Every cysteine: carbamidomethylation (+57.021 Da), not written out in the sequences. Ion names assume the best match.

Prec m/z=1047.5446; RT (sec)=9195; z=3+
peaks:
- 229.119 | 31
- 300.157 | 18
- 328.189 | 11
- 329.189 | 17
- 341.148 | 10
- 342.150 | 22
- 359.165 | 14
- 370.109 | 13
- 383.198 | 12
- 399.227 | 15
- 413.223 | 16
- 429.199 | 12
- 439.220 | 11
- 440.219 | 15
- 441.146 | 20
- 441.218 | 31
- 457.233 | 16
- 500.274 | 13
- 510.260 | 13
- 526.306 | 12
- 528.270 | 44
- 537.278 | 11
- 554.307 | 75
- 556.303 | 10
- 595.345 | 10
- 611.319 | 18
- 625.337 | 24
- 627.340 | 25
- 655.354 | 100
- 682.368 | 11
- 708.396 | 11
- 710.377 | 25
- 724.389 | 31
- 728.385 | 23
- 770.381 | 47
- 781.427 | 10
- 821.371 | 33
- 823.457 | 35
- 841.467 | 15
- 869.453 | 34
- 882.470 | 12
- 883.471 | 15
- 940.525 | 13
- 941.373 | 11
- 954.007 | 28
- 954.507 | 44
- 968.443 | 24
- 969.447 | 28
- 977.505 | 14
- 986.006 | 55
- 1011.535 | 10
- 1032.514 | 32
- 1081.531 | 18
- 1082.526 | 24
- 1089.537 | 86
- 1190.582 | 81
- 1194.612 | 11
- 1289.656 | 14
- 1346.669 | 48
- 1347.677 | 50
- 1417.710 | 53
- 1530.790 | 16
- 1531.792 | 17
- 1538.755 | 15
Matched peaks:
655.354 y6+
1089.537 y10+
1190.582 y11+
554.307 y5+
986.006 y19++
1417.710 y14+
1347.677 y13+ 13C
1346.669 y13+
770.381 y7+
528.270 b5+
954.507 y19-CH4SO++ 13C
823.457 b8-H2O+
869.453 y8+
1032.514 y9+
441.218 internal-PPM(ox)V
229.119 b2+
954.007 y19-CH4SO++
710.377 b7-H2O+
627.340 b6+
625.337 internal-PPM(ox)VIA
728.385 b7+
342.150 internal-PPM(ox)
300.157 internal-VEA
329.189 y3+
1531.792 y15+ 13C
1530.790 y15+
457.233 b4+
440.219 y4-NH3+
841.467 b8+
399.227 internal-VVEA
1289.656 y12+
977.505 y19-NH3++
500.274 a5+
510.260 b5-H2O+
940.525 b9+
537.278 y5-NH3+
328.189 b3+
439.220 b4-H2O+
Proposed sequence: EVVEAVTIVETPPM(ox)VIAGVTGYVDTPQGPR, probability 0.99
Modifications: oxidation on M14
Formula: C139H226N34O46S
Precursor error: +0.3 ppm
Backbone bonds with an ion: 21 of 29
Source protein: Large ribosomal subunit protein uL3 (rpl-3, P50880)
Organism: Caenorhabditis elegans
Residues whose order the peaks leave open: E1-V2, E10-T11, P12-V15, P26-Q27, G28-R30

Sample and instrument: The sample under study is from Caenorhabditis elegans. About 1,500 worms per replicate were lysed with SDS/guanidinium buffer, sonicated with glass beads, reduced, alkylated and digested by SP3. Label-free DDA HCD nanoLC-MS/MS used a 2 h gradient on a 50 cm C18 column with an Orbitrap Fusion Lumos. Sample conditions: material: whole body; genotype: wild type; treatment: Escherichia coli OP50 (control); time: 12 h post L4 (young adult); medium: peptone-free medium plates. For digestion, trypsin was used. Instrument = Orbitrap Fusion Lumos; fragmentation = HCD.